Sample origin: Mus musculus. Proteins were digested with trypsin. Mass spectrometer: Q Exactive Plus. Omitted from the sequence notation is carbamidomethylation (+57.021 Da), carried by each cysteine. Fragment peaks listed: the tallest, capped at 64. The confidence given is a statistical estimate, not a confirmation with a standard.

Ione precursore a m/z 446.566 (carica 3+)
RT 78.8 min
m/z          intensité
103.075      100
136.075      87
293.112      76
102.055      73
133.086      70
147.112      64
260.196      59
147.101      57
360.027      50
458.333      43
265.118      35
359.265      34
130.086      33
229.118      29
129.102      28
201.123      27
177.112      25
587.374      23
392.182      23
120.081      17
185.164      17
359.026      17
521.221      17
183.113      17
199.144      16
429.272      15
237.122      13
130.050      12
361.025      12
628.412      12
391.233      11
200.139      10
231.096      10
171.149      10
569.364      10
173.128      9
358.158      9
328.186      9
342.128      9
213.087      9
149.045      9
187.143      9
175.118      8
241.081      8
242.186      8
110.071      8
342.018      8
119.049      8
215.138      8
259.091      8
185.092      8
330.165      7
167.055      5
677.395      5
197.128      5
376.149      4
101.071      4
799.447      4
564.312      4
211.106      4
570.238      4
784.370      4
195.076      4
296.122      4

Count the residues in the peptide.
11 residues long.

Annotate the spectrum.
y1 +K 147.112
y2 +I 260.196
y3 +V 359.265
y4 +V 458.333
y5 +E 587.374
b2 +YE 293.112
b3 +V 392.182
b4 +E 521.221
y1-H2O 129.102
y1-NH3 130.086
y2-H2O 242.186
y5-H2O 569.364
y7-H2O 799.447
a2 265.118
internal-EVV 328.186
internal-TEV 330.165
internal-EVE 358.158
E immonium 102.055
Y immonium 136.075

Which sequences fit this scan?
1. YEVEETEVVIK, 0.99

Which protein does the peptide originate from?
Caldesmon 1 (Cald1, E9QA15), residues 160 to 170.